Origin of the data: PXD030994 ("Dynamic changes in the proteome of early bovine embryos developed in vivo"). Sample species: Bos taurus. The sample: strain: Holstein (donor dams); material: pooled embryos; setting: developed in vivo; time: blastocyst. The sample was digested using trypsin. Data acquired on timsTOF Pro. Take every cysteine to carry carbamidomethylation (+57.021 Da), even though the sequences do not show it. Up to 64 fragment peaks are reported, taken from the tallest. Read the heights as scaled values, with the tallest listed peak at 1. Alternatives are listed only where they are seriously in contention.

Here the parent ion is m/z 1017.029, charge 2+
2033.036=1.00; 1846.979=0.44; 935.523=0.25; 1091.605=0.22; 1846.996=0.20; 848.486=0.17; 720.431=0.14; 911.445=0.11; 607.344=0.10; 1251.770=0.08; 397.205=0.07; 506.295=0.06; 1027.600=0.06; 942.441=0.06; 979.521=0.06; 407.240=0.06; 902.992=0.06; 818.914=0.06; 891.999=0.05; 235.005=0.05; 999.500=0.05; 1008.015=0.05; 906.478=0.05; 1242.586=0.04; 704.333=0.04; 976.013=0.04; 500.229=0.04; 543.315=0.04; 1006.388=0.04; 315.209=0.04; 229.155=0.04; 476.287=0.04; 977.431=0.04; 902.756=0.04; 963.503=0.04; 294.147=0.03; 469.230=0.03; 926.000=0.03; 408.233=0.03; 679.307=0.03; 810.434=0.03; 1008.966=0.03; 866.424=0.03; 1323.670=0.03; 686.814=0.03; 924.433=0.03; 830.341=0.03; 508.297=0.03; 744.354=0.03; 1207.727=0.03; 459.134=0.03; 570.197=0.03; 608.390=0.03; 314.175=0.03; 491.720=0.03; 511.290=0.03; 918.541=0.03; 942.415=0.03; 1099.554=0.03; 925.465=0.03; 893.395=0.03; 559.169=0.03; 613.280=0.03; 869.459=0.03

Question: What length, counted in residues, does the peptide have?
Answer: Residue count: 20.

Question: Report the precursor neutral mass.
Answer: Evaluating 2 × (m/z − 1.00728) gives 2032.043 Da.

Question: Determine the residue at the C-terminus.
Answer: K, lysine.

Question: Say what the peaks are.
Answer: 294.147 = y2 +M[Oxidation]K, 407.240 = y3 +L, 506.295 = y4 +V, 607.344 = y5 +T, 720.431 = y6 +L, 848.486 = y8 +GA, 935.523 = y9 +S, 1091.605 = y11 +GV, 818.914 = y16++, 1846.979 = y18 +PI, 397.205 = b4, 942.441 = b9, 1242.586 = b13, 979.521 = y19-H2O++, 924.433 = b9-H2O, 1008.015 = precursor-H2O++, 2033.036 = precursor

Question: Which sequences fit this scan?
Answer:
1. GEPISTEDLGVSGALTVLM[Oxidation]K (near certain)

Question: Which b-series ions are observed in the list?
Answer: b4, b9 and b13.

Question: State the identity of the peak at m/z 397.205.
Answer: mz=397.205; ion=b4; description=the first 4 residues (GEPI), charge 1+

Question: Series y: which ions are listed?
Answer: y2, y3, y4, y5, y6, y8, y9, y11, y16 and y18.